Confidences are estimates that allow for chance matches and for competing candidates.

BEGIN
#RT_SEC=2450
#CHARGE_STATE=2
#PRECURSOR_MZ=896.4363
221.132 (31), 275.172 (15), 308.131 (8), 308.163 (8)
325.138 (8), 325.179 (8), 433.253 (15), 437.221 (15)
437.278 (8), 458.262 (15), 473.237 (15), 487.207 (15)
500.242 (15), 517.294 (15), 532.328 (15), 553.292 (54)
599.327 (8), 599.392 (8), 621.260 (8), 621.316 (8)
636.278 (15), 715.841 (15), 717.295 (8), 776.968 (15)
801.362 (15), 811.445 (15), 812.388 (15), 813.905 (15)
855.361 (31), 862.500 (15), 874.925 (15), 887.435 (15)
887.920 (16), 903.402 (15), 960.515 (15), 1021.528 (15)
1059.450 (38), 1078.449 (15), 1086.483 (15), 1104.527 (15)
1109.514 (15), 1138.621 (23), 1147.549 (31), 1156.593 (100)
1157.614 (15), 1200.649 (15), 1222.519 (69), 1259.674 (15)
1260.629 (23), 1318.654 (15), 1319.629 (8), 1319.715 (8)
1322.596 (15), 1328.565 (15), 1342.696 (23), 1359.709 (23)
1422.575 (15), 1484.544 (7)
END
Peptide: TFSNWPTFPQIYYK (prob. 90%)
Monoisotopic mass: 1790.8668 Da; Mass error: -4.9 ppm; Backbone bonds with an ion: 4 of 13; Precursor neutral mass: 1790.858 Da
Identified fragments: y9 = 1156.59, a2 = 221.13, y10 = 1342.70, p-17^2 = 887.92, y3 = 473.24, b5 = 636.28, y6 = 811.45, p-18^2 = 887.44, a3 = 308.16, b11 = 1319.63

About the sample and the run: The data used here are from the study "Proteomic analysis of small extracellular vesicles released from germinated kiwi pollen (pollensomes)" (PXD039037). Species: Actinidia chinensis. Sample details: material: extracellular vesicles from pollen; treatment: germinated pollen; medium: germination medium (10% sucrose, boric acid, calcium nitrate). Digested with trypsin. Data acquired on TripleTOF 6600.